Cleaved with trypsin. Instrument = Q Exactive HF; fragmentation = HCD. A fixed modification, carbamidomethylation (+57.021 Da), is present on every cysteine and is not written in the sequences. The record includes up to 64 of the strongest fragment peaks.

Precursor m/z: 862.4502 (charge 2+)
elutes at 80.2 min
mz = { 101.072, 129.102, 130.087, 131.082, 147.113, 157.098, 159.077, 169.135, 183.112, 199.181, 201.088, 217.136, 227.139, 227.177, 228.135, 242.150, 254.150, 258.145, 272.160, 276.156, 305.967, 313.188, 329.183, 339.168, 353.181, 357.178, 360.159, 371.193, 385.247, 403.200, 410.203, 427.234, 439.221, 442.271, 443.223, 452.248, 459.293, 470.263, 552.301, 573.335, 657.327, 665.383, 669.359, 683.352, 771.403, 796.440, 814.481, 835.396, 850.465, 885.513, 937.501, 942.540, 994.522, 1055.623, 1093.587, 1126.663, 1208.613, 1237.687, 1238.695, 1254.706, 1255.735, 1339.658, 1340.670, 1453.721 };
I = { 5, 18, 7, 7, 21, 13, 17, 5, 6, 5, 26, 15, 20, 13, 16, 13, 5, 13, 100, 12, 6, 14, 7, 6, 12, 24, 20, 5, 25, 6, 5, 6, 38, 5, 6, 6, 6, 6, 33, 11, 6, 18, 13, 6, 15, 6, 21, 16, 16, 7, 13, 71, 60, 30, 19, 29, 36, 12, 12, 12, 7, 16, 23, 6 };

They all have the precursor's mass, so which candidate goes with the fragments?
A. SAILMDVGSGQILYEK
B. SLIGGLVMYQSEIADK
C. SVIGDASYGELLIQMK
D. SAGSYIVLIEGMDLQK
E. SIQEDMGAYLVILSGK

Option A. The number of matched b and y ions is 14 for A, 1 for B, 1 for C, 2 for D and 2 for E.

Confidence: 99%
Explained peaks: [(272.160, "b3"), (994.522, "y9"), (439.221, "y3"), (1208.613, "y11"), (552.301, "y4"), (385.247, "b4"), (1340.670, "y12 isotope"), (147.113, "y1"), (360.159, "LMD internal"), (1093.587, "y10"), (129.102, "y1-H2O"), (665.383, "y5"), (159.077, "b2"), (1339.658, "y12"), (850.465, "y7"), (258.145, "y2-H2O"), (242.150, "QI internal"), (227.177, "IL internal"), (937.501, "y8"), (276.156, "y2"), (131.082, "a2"), (130.087, "y1-NH3"), (199.181, "IL-CO internal"), (254.150, "b3-H2O"), (101.072, "immonium Q")]
Apparently also in the isolation window: GVAEIQAIGAGALNQAIK, charge 2, m/z 862.49; its peaks: b2 157.098, b3 228.135, b4 357.178, y4 459.293, b5 470.263, y5 573.335, b7 669.359, y8 814.481, y9 885.513, y10 942.540, y11 1055.623, y12 1126.663